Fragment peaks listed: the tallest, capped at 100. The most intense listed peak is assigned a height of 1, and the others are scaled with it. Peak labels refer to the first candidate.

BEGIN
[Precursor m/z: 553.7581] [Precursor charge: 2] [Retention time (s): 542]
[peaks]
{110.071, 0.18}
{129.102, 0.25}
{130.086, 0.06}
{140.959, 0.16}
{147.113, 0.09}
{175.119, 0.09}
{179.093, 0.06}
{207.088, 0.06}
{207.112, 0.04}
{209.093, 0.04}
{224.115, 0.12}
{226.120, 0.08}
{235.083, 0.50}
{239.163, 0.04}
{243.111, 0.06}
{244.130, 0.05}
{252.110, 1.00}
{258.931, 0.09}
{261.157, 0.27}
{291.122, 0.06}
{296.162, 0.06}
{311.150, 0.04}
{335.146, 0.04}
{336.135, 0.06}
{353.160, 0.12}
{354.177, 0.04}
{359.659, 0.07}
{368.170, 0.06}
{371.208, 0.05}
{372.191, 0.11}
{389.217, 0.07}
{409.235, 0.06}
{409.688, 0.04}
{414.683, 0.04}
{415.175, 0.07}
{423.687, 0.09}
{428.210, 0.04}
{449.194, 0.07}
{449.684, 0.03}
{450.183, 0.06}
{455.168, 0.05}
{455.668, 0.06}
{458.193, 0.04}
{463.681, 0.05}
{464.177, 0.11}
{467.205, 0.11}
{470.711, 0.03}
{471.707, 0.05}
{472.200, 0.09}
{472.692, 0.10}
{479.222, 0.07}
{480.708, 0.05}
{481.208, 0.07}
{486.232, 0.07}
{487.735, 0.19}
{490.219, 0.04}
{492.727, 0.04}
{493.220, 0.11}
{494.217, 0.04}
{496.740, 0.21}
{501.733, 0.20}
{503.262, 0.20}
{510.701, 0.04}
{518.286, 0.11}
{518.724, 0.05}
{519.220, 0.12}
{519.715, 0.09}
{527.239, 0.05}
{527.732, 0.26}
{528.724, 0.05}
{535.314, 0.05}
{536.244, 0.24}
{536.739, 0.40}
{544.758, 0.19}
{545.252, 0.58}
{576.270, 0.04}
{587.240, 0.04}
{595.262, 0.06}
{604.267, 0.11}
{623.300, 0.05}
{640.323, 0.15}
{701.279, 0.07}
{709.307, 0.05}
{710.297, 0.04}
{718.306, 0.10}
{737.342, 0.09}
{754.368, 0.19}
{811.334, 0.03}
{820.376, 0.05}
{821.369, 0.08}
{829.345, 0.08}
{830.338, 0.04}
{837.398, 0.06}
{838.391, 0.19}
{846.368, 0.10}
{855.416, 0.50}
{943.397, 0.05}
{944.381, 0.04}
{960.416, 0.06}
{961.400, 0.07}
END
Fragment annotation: 147.11 is y1, 261.16 is y2, 389.22 is y3, 503.26 is y4, 640.32 is y5, 754.37 is y6, 855.42 is y7, 428.21 is y7²⁺, 496.74 is y8²⁺, 252.11 is b2, 353.16 is b3, 467.21 is b4, 604.27 is b5, 718.31 is b6, 359.66 is b6²⁺, 846.37 is b7, 423.69 is b7²⁺, 960.42 is b8, 480.71 is b8²⁺, 129.10 is y1-H2O, 130.09 is y1-NH3, 244.13 is y2-NH3, 371.21 is y3-H2O, 372.19 is y3-NH3, 486.23 is y4-NH3, 623.30 is y5-NH3, 737.34 is y6-NH3, 837.40 is y7-H2O, 838.39 is y7-NH3, 487.74 is y8-H2O²⁺, 235.08 is b2-NH3, 335.15 is b3-H2O, 336.14 is b3-NH3, 449.19 is b4-H2O, 450.18 is b4-NH3, 587.24 is b5-NH3, 701.28 is b6-NH3, 829.35 is b7-NH3, 414.68 is b7-H2O²⁺, 415.18 is b7-NH3²⁺, 943.40 is b8-NH3, 471.71 is b8-H2O²⁺, 472.20 is b8-NH3²⁺, 224.12 is a2, 576.27 is a5, 544.76 is prec-H2O²⁺, 545.25 is prec-NH3²⁺, 243.11 is internal-NQ, 490.22 is internal-HTNH, 494.22 is internal-NHNQ, 110.07 is Imm-H
Peptide call: NHTNHNQNK - 0.99
Calculated monoisotopic mass: 1105.5013 Da | Mass error: +0.3 ppm | Intensity explained: 65% | Bond coverage: 8 of 8 | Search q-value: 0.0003 | Neutral mass: 1105.502 Da

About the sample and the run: Species of origin: Drosophila melanogaster. Conditions of this sample: strain: Schneider 2 (S2) cells; material: cultured cells; medium: Sf-900II serum-free medium. Protease used: trypsin.